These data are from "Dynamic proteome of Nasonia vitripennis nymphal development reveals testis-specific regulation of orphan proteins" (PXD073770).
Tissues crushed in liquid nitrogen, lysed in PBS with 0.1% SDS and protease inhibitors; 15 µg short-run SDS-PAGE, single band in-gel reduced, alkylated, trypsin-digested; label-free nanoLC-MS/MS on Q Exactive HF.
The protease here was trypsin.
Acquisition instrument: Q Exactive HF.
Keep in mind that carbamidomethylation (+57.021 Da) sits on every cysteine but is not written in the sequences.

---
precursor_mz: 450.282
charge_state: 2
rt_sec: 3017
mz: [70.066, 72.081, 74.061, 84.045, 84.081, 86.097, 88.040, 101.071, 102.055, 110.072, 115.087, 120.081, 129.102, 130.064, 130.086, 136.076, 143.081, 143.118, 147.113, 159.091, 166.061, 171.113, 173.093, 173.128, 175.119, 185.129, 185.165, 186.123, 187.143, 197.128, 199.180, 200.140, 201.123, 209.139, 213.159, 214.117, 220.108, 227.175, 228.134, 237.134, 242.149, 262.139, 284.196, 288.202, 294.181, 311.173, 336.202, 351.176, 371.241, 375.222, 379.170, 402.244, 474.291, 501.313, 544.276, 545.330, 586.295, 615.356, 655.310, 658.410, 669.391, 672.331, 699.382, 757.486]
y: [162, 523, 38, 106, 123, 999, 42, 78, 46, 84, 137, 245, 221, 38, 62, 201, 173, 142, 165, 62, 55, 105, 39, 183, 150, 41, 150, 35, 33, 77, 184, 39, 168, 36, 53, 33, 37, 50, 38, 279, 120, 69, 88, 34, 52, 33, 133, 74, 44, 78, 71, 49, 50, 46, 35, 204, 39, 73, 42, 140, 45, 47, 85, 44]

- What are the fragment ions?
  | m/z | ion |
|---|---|
| 147.113 | y1 +K |
| 262.139 | y2 +D |
| 375.222 | y3 +L |
| 474.291 | y4 +V |
| 545.330 | y5 +A |
| 658.410 | y6 +I |
| 757.486 | y7 +V |
| 143.081 | b2 +AA |
| 242.149 | b3 +V |
| 129.102 | y1-H2O |
| 130.086 | y1-NH3 |
| 115.087 | a2 |
| 284.196 | AVI internal |
| 72.081 | imm V |
| 84.081 | imm K-NH3 |
| 86.097 | imm L/I |
| 88.040 | imm D |

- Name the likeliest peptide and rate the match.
  - AAVIAVLDK - 99%

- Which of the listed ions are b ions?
  b2 and b3.